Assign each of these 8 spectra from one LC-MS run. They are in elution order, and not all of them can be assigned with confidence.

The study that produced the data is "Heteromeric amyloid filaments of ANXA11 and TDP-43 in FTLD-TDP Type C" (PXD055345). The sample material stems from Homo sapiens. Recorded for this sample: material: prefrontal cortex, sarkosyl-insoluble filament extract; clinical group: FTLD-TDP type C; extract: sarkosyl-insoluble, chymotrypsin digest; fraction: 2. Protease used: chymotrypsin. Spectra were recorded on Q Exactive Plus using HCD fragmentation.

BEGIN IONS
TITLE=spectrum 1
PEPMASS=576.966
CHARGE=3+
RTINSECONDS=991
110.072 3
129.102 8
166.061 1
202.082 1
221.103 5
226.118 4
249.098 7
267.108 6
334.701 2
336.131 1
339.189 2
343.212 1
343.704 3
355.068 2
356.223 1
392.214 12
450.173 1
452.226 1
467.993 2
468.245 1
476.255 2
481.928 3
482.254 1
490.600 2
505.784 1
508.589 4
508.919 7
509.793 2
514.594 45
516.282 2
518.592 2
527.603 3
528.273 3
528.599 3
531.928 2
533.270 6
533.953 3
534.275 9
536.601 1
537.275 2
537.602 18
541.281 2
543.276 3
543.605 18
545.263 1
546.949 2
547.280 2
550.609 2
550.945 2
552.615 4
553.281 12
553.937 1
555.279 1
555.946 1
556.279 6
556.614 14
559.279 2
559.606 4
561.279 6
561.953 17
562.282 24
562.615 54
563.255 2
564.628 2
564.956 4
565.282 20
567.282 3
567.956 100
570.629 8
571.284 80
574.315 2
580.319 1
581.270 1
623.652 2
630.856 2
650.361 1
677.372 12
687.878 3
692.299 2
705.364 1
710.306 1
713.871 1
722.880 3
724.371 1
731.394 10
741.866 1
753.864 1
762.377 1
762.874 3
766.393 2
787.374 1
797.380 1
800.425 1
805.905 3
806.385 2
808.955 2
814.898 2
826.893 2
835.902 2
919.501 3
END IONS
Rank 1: EHSNLEVNKPKNRY as its M+1 isotope
Confidence: 90%
Molecular formula: C74H118N24O24 | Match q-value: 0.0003
Peak labels: imm(H) = 110.072; b2-H2O = 249.098; b2 = 267.108; b3-H2O = 336.131; y5^2+ = 339.189; b4-H2O = 450.173; y3 = 452.226; y8^2+ = 509.793; b5-H2O = 563.255; p-H2O^3+ = 570.629; y9^2+ = 574.315; y4 = 580.319; b5 = 581.270; y10^2+ = 630.856; y5 = 677.372; y11^2+ = 687.878; b6-H2O = 692.299; b6 = 710.306; y12-NH3^2+ = 722.880; y12^2+ = 731.394; y7 = 919.501

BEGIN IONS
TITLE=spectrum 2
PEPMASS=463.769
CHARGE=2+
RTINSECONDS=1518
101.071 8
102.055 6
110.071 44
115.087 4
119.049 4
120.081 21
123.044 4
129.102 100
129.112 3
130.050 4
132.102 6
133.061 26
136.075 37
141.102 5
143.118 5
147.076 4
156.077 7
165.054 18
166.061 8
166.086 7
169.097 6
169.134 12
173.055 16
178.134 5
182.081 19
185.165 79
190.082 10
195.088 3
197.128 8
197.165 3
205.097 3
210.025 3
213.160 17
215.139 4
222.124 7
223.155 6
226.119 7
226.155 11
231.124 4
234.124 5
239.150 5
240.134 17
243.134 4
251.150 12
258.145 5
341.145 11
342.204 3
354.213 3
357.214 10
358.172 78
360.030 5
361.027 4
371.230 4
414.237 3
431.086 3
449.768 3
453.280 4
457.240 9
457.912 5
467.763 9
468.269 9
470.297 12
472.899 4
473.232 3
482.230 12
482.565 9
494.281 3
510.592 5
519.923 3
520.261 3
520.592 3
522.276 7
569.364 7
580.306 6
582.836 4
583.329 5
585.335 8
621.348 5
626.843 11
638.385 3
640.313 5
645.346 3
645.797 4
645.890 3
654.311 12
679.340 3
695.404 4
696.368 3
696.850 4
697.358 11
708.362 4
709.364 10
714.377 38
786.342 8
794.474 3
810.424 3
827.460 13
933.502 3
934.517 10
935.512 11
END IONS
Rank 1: VLEKVPAGN
Confidence: 99%
Molecular formula: C41H71N11O13 | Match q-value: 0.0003 | Protein's organism: Homo sapiens
Peak labels: imm(E) = 102.055; y1 = 133.061; y2-NH3 = 173.055; a2 = 185.165; y2 = 190.082; b2 = 213.160; internal PAG = 226.119; y4-NH3 = 341.145; b3 = 342.204; internal EKV = 357.214; y4 = 358.172; internal LEK = 371.230; y8^2+ = 414.237; y5 = 457.240; b4 = 470.297; b5 = 569.364; y6 = 585.335; y7-H2O = 696.368; y7 = 714.377; b8 = 794.474; y8 = 827.460

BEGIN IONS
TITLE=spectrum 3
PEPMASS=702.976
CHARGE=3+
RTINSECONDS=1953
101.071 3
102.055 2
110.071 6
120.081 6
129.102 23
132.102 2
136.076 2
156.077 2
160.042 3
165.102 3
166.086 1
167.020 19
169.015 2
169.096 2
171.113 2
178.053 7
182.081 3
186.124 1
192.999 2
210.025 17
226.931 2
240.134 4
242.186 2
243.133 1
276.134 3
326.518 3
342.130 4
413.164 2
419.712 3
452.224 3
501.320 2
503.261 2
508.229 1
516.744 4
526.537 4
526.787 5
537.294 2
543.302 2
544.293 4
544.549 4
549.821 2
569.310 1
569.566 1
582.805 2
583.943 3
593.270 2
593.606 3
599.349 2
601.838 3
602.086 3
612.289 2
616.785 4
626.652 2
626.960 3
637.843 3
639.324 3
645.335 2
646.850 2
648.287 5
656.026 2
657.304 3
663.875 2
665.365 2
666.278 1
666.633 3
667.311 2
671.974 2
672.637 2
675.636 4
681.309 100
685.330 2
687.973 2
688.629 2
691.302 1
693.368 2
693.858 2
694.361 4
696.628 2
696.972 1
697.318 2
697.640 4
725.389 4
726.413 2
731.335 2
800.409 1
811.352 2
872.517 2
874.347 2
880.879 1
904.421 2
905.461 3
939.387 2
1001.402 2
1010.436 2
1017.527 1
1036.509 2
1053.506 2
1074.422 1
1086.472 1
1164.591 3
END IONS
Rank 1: STRRSWEEAETQC(+57.02)RM(+15.99)Y as its M+1 isotope
Confidence: 90%
Molecular formula: C85H132N28O31S2 | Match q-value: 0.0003 | Protein's organism: Homo sapiens
Peak labels: imm(Q) = 101.071; imm(E) = 102.055; imm(Y) = 136.076; y1 = 182.081; b7^2+ = 452.224; b8-NH3^2+ = 508.229; b8^2+ = 516.744; b10^2+ = 616.785; b11^2+ = 667.311; p-CH4SO^3+ = 681.309; p-H2O^3+ = 696.628; p-NH3^3+ = 696.972; b12^2+ = 731.335; b13^2+ = 811.352; y6 = 874.347; b14-NH3^2+ = 880.879; y8-CH4SO = 1010.436; y8 = 1074.422

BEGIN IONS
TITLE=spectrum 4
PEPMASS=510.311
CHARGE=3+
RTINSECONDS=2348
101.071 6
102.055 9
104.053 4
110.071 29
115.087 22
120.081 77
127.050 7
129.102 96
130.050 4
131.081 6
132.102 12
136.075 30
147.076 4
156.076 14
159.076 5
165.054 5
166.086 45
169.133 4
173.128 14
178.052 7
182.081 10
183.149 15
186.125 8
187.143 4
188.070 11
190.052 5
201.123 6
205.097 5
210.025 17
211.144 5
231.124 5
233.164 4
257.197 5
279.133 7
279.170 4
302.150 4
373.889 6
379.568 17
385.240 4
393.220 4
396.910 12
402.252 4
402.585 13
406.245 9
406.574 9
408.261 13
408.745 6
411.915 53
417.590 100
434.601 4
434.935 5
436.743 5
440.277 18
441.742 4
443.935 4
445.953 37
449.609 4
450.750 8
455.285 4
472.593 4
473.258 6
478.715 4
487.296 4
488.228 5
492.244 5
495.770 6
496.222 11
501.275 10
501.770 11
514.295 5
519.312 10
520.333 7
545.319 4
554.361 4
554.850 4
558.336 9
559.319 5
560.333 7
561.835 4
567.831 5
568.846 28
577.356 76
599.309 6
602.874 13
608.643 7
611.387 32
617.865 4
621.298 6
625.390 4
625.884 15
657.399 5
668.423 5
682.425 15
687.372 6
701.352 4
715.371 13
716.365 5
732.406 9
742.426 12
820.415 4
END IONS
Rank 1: KKQEAKKVVNPLF
Confidence: 99%
Molecular formula: C71H121N19O18 | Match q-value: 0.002 | Protein's organism: Homo sapiens
Peak labels: imm(Q) = 101.071; imm(E) = 102.055; imm(F) = 120.081; b2^2+ = 129.102; y1 = 166.086; b2 = 257.197; y2 = 279.170; b4 = 514.295; b9^2+ = 520.333; b10-NH3^2+ = 568.846; b10^2+ = 577.356; b11^2+ = 625.884; b12^2+ = 682.425

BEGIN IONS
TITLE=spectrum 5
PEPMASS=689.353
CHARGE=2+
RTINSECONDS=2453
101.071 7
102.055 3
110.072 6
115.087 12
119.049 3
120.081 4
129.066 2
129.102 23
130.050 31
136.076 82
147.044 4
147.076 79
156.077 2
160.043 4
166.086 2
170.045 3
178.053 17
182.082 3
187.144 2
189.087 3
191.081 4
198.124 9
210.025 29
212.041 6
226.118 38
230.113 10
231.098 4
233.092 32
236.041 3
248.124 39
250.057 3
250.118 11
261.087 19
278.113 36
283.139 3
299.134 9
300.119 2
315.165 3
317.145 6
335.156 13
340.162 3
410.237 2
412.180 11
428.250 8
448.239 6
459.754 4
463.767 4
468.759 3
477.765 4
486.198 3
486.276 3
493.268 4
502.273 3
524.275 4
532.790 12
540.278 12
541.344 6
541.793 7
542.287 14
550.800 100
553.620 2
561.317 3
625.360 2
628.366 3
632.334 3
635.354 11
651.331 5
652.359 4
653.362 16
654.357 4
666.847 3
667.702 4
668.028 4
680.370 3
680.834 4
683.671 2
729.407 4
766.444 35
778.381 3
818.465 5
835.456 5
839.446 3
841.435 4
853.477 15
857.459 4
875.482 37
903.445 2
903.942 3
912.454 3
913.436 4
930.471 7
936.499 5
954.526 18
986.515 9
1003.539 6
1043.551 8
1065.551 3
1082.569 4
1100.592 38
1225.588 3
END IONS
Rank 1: YNPQGEKIISTQ
Confidence: 99%
Molecular formula: C60H96N16O21 | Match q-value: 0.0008 | Protein's organism: Homo sapiens
Peak labels: imm(Q) = 101.071; imm(E) = 102.055; y1-H2O = 129.066; y1-NH3 = 130.050; imm(Y) = 136.076; y1 = 147.076; internal ST = 189.087; internal PQ-CO = 198.124; internal PQ = 226.118; y2-H2O = 230.113; y2-NH3 = 231.098; y2 = 248.124; a2 = 250.118; b2-NH3 = 261.087; b2 = 278.113; internal PQG = 283.139; internal GEK = 315.165; y3-H2O = 317.145; y3 = 335.156; internal NPQ = 340.162; internal PQGE = 412.180; internal GEKI = 428.250; y4 = 448.239; b4-NH3 = 486.198; y9-H2O^2+ = 493.268; y9^2+ = 502.273; internal PQGEK = 540.278; y10-H2O^2+ = 541.793; y10-NH3^2+ = 542.287; y10^2+ = 550.800; internal PQGEKI = 653.362; p-NH3^2+ = 680.834; y7 = 818.465; y8 = 875.482; b8-H2O = 912.454; b8-NH3 = 913.436; b8 = 930.471; y9-NH3 = 986.515; y9 = 1003.539; b9 = 1043.551; y10 = 1100.592

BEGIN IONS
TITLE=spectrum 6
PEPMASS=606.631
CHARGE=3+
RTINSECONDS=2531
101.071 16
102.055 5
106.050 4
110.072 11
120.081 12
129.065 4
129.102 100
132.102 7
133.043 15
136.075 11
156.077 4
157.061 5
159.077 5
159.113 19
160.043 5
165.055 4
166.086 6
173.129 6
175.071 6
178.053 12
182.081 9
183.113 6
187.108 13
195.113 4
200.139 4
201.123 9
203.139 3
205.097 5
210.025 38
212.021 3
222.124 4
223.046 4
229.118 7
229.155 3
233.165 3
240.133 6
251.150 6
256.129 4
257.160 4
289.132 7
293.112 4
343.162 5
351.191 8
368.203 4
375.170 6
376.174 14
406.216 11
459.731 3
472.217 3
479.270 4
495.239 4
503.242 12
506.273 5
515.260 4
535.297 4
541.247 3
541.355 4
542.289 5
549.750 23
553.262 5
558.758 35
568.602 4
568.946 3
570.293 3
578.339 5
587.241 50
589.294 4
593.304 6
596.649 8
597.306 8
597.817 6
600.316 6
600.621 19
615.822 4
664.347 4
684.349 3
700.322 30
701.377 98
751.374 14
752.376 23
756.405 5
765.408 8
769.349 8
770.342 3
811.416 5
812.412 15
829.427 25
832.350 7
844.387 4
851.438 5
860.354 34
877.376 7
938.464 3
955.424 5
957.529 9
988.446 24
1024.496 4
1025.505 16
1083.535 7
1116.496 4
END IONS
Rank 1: RGEEDLC(+57.02)KQPNRMAL as its M+1 isotope
Confidence: 99%
Molecular formula: C73H125N25O25S2 | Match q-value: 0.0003 | Protein's organism: Homo sapiens
Peak labels: imm(Q) = 101.071; imm(E) = 102.055; y1 = 132.102; imm(C(cam)) = 133.043; y2 = 203.139; y6^2+ = 351.191; internal PNR = 368.203; b4 = 472.217; y8^2+ = 479.270; b9-H2O^2+ = 549.750; b9^2+ = 558.758; b5 = 587.241; p-NH3^3+ = 600.621; y10^2+ = 615.822; y6-NH3 = 684.349; b6 = 700.322; y6 = 701.377; y7-NH3 = 812.412; y7 = 829.427; b7 = 860.354; y8 = 957.529; b8 = 988.446; b9 = 1116.496

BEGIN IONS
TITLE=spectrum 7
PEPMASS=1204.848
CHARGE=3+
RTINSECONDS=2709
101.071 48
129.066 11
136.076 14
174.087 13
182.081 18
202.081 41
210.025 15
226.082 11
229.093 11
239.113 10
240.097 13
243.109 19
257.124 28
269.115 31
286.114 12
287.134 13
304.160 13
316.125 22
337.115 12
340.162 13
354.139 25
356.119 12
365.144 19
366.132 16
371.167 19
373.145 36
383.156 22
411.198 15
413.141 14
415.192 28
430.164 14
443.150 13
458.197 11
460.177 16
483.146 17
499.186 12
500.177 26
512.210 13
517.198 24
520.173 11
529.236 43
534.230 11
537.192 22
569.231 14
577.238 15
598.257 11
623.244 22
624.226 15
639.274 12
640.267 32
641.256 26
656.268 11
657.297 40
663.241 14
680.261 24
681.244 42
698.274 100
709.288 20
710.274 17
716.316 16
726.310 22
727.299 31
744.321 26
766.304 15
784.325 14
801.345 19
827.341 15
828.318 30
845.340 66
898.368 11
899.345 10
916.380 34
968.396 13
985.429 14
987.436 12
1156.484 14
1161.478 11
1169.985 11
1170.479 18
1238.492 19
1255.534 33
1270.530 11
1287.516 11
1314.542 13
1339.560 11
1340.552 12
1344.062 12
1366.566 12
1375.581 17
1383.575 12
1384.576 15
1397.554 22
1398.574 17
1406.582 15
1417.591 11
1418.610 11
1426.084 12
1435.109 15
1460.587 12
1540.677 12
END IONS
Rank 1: ASQQNQSGPSGNNQNQGNMQREPNQAFGSGNNSY as its M+2 isotope
Confidence: 60%
Next best: ASQQNQSGPSGNNQN(+0.98)QGNMQREPNQAFGSGNNSY as its M+1 isotope (prob. 15%); ASQQNQSGPSGNNQNQGN(+0.98)MQREPNQAFGSGNNSY as its M+1 isotope (prob. 15%); other (prob. 10%)
Deamidation and a 13C precursor both add about 1 Da.
Protein's organism: Homo sapiens
Peak labels, taking the likeliest candidate: imm(Q) = 101.071; imm(Y) = 136.076; internal NS-CO = 174.087; y1 = 182.081; internal NS = 202.081; internal NN = 229.093; internal QN = 243.109; internal QQ = 257.124; y2 = 269.115; internal GNN = 286.114; b3 = 287.134; internal NNS = 316.125; internal PNQ = 340.162; y3-H2O = 365.144; y3-NH3 = 366.132; internal QQN = 371.167; internal SGNN = 373.145; y3 = 383.156; internal PNQA = 411.198; b4 = 415.192; internal SQQN = 458.197; b5-NH3 = 512.210; b5 = 529.236; y5-NH3 = 537.192; internal PSGNNQ = 598.257; y6-H2O = 623.244; y6-NH3 = 624.226; b6-NH3 = 640.267; y6 = 641.256; b6 = 657.297; y7-H2O = 680.261; y7-NH3 = 681.244; y7 = 698.274; b7-H2O = 726.310; b7-NH3 = 727.299; b7 = 744.321; b8-NH3 = 784.325; b8 = 801.345; y8-H2O = 827.341; y8-NH3 = 828.318; y8 = 845.340; y9-H2O = 898.368; y9-NH3 = 899.345; y9 = 916.380; b10-NH3 = 968.396; b10 = 985.429; b12 = 1156.484; b22-NH3^2+ = 1169.985; b22-NH3^2+ isotope = 1170.479; y12-NH3 = 1238.492; y12 = 1255.534; b13 = 1270.530; b25-NH3^2+ = 1339.560; y13-H2O = 1366.566; y13 = 1384.576; y14 = 1540.677

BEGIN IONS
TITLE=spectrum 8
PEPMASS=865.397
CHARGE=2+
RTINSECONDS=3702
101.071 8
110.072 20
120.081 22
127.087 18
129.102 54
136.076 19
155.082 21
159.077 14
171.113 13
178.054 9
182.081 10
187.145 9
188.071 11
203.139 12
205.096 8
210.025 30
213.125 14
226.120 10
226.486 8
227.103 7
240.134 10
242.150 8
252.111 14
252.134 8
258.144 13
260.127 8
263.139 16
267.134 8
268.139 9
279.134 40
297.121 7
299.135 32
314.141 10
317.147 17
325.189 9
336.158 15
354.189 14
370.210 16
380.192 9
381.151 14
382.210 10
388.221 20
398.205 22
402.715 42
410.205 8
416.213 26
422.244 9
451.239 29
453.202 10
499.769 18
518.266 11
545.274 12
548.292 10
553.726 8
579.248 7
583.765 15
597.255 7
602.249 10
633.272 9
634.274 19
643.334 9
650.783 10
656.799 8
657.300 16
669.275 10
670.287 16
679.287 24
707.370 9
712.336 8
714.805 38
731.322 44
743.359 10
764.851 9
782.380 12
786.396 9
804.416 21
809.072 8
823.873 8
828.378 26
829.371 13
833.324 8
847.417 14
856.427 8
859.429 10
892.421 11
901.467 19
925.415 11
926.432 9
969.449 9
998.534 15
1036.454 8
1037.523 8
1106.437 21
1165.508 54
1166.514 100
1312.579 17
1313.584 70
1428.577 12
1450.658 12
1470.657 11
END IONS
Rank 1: SATGVFPTGRSDSEGPY as its M+2 isotope
Confidence: 99%
Molecular formula: C74H110N20O28 | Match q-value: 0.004 | Protein's organism: Homo sapiens
Peak labels: imm(F) = 120.081; imm(Y) = 136.076; b2 = 159.077; y1 = 182.081; internal TGV-H2O = 240.134; internal TGV = 258.144; b3 = 260.127; y2 = 279.134; b4-H2O = 299.135; b4 = 317.147; y3 = 336.158; a5 = 388.221; b5-H2O = 398.205; b5 = 416.213; b6-H2O = 545.274; y12^2+ = 656.799; y12^2+ isotope = 657.300; b8-H2O = 743.359; b16-H2O^2+ = 764.851; y11 = 1165.508; y11 isotope = 1166.514; y12 = 1312.579; y12 isotope = 1313.584; y14-H2O = 1450.658